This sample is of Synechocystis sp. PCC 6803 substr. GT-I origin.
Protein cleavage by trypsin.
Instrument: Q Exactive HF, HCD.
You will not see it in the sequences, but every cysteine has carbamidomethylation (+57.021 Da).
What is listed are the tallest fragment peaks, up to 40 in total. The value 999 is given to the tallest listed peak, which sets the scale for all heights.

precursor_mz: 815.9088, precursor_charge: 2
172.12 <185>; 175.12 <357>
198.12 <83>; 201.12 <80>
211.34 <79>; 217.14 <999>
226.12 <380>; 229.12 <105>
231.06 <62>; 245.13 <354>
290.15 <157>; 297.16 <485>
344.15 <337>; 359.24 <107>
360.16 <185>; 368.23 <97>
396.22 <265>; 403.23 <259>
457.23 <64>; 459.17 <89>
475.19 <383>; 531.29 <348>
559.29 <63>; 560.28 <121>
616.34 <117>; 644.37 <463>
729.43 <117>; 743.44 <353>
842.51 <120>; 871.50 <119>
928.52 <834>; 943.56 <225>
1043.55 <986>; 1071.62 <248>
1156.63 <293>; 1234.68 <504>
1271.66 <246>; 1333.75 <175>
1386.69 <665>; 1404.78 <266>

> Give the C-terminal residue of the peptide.
Arginine, R.

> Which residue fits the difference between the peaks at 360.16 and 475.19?
Peak-to-peak difference 115.03; matches aspartate (D), residue mass 115.03.

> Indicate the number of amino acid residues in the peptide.
14 amino acid residues.

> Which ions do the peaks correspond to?
ion	m/z
y1 +R	175.12
y2 +D	290.15
y3 +L	403.23
y4 +Q	531.29
y5 +L	644.37
y6 +V	743.44
y7 +Q	871.50
y8 +G	928.52
y9 +D	1043.55
y10 +L	1156.63
y11 +D	1271.66
y12 +D	1386.69
b2 +ML	245.13
b3 +D	360.16
b4 +D	475.19
a2	217.14
internal LD-CO	201.12
internal LD	229.12
internal DD	231.06
internal LDD	344.15
internal LDDL	457.23
internal DDLD	459.17

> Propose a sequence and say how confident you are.
MLDDLDGQVLQLDR
Estimated probability: 99%

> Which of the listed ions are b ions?
b2, b3 and b4.

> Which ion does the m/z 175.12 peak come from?
m/z 175.12 is due to y1, that is, the last residue (R), charge 1+.

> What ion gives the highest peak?
m/z: 217.14 | Ion: a2 | Description: the first 2 residues (ML), charge 1+, minus CO